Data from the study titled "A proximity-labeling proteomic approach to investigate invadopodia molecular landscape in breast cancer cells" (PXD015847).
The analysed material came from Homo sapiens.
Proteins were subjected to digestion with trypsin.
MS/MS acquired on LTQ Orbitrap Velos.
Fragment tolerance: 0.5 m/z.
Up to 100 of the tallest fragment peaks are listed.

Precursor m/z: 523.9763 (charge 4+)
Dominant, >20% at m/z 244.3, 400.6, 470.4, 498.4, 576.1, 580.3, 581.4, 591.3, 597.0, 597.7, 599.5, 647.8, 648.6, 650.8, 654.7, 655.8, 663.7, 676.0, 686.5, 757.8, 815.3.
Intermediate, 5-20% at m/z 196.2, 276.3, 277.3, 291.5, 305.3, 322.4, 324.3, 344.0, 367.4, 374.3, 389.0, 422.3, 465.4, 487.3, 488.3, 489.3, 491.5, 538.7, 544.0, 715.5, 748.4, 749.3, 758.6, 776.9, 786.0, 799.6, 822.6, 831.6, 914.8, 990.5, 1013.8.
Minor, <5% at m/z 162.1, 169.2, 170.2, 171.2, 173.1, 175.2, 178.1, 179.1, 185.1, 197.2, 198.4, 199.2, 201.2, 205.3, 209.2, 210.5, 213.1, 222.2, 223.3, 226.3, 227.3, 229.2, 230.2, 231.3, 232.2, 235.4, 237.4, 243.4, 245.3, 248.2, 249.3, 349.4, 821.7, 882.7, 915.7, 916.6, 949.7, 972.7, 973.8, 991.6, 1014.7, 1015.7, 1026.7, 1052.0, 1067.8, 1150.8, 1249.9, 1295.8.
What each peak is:
y3 +WHK 470.4
y4 +E 599.5
y5 +S 686.5
y5++ 344.0
y6 +I 799.6
y6++ 400.6
y7 +D 914.8
y8 +V 1013.8
y9++ +H 576.1
y11++ +SL 676.0
y12++ +Y 757.8
y13++ +D 815.3
y13+++ 544.0
y15+++ +C(cam)C(cam) 650.8
b2 +(cam)-SC(cam) 305.3
b3 +C(cam) 465.4
b4 +D 580.3
b10++ 647.8
y8-H2O++ 498.4
y7 M+1 915.7
y8 M+1 1014.7
Peptide candidates:
1. (cam)-SC(cam)C(cam)DYSLHVDISEWHK	uncertain
2. SC(cam)C(cam)D(cam)YSLHVDISEWHK	outside chance
The peaks do not settle the modification site.
Source protein: Dihydropyrimidinase-related protein 2 (DPYSL2, Q16555)
Location: 131-146
Taxon: Homo sapiens
Neutral mass: 2091.876 Da